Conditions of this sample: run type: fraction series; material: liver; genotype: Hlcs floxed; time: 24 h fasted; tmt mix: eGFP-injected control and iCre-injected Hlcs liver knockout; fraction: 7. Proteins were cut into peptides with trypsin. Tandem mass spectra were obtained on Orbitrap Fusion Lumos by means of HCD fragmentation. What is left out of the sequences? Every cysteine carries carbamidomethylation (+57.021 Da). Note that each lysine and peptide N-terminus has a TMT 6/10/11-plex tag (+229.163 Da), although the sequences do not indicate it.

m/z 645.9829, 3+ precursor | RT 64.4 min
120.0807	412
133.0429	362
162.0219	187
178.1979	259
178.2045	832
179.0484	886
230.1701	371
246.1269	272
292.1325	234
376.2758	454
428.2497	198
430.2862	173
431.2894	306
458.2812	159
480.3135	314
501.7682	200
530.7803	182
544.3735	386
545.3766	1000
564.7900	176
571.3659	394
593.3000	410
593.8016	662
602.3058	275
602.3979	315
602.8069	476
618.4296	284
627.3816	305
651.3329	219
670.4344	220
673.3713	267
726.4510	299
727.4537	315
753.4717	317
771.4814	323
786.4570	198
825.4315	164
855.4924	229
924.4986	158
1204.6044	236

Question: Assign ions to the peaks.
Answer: 179.05 y1 +C, 292.13 y2 +L, 480.31 b2 +LH, 627.38 b3 +F, 726.45 b4 +V, 855.49 b5 +E, 428.25 b5 2+, 501.77 b6 2+ +M(+15.99), 602.31 b9 2+ +GSG, 564.79 b8-H2O 2+, 593.30 b9-H2O 2+, 120.08 immonium F, 133.04 immonium C(cam), 230.17 intact tag

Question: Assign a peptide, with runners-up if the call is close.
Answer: LHFVEM(+15.99)GSGPALCLC
Reliability: 99%

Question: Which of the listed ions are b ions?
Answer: b2, b3, b4, b5, b6 and b9.

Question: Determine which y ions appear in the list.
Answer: y1 and y2.